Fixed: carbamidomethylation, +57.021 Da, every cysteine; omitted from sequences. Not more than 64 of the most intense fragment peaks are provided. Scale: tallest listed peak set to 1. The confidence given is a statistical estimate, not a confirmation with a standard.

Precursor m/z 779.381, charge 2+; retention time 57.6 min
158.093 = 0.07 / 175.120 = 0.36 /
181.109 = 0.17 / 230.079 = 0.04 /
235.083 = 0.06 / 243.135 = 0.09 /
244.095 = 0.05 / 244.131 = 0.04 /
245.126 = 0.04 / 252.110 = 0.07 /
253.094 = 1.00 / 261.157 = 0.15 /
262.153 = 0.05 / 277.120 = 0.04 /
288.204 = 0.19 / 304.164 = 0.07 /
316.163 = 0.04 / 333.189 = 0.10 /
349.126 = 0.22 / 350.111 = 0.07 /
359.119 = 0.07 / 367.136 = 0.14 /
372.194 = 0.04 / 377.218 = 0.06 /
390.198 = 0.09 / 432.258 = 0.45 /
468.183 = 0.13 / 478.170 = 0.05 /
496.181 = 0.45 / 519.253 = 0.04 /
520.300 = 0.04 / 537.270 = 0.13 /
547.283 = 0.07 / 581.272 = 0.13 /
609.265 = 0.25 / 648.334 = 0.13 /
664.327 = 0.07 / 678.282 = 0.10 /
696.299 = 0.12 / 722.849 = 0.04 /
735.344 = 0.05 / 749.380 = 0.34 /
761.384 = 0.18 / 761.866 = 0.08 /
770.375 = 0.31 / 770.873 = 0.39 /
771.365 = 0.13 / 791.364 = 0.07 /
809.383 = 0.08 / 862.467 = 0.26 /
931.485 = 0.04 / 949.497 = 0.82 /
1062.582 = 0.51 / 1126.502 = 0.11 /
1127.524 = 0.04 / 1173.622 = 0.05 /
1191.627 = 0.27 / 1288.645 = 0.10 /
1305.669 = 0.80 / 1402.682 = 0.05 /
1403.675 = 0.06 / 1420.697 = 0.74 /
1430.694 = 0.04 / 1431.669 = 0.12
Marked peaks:
y(1) +R: 175.120
y(2) +S: 262.153
y(3) +A: 333.189
y(4) +V: 432.258
y(5) +D: 547.283
y(6) +T: 648.334
y(7) +T: 749.380
y(8) +L: 862.467
y(9) +S: 949.497
y(10) +L: 1062.582
y(11) +E: 1191.627
y(12) +N: 1305.669
y(13) +D: 1420.697
b(2) +HD: 253.094
b(3) +N: 367.136
b(4) +E: 496.181
b(5) +L: 609.265
b(6) +S: 696.299
b(7) +L: 809.383
b(10) +TTD: 1126.502
y(1)-NH3: 158.093
y(2)-NH3: 245.126
y(3)-NH3: 316.163
y(9)-H2O: 931.485
y(11)-H2O: 1173.622
y(12)-NH3: 1288.645
y(13)-H2O: 1402.682
y(13)-NH3: 1403.675
b(2)-H2O: 235.083
b(3)-H2O: 349.126
b(3)-NH3: 350.111
b(4)-H2O: 478.170
b(6)-H2O: 678.282
b(7)-H2O: 791.364
a(4): 468.183
a(5): 581.272
prec-H2O^2: 770.375
prec-NH3^2: 770.873
internal DN: 230.079
internal EL: 243.135
internal NE: 244.095
internal DNE: 359.119
Best candidate: HDNELSLTTDVASR (99%)
Molecular formula: C63H104N20O26
Bonds covered: 13 of 13
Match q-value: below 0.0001
Source protein: glycerophosphodiester phosphodiesterase (BmGlpQ, Q7YZB5)
Residues: 87-100
Precursor neutral mass: 1556.747 Da

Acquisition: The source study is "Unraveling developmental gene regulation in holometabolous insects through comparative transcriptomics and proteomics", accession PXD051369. Organism of origin: Bombyx mori. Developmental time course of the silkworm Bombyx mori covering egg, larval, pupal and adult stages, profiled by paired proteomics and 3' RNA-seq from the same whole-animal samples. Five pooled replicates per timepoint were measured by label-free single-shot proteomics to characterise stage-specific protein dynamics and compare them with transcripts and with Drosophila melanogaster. Experimental condition: material: whole animal; time: pupa, day 3 post-pupation; stage: pupa. The digest was prepared with trypsin. MS instrument: Orbitrap Exploris 480 | fragmentation: HCD.